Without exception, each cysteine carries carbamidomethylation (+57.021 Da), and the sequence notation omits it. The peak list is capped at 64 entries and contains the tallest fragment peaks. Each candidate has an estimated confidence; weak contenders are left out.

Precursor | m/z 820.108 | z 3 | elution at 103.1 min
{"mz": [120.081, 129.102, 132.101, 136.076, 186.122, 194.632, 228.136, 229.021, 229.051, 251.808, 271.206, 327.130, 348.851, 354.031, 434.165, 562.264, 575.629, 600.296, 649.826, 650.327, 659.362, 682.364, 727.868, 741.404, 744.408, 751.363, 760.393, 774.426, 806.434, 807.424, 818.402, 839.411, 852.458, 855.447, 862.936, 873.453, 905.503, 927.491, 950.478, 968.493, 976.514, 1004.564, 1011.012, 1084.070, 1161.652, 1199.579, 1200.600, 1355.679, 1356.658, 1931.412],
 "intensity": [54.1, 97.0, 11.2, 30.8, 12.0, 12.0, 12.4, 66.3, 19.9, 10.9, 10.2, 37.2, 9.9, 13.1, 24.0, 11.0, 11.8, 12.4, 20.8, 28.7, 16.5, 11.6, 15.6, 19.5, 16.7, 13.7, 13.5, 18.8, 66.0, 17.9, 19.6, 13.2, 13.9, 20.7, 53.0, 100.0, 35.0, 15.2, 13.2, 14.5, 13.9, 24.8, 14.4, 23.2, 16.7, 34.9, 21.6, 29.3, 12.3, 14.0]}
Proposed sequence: KGMSLNLEPDNVGVVVFGNDKLI (confidence 99%)
PTMs: none | Backbone bonds with an ion: 11 of 22 | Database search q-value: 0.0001 | Residues the ladder does not order: K1-G2, M3-L7, P9-N11, G18-L22
What each peak is: [(120.081, "F immonium"), (132.101, "y1"), (186.122, "b2"), (327.130, "int. PDN"), (434.165, "int. FGND"), (600.296, "b11++"), (649.826, "b12++"), (650.327, "b12++ isotope"), (659.362, "y6"), (727.868, "b14++"), (744.408, "b7"), (806.434, "y7"), (855.447, "b8-H2O"), (873.453, "b8"), (905.503, "y8"), (1004.564, "y9"), (1199.579, "b11"), (1355.679, "b13")]

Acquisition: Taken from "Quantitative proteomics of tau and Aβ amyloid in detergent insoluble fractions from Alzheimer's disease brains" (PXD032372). The sample material stems from Homo sapiens. Sample conditions: material: frontal cortex; clinical group: Alzheimer's disease. Digestion enzyme: Lys-N. Acquired on Orbitrap Eclipse with HCD.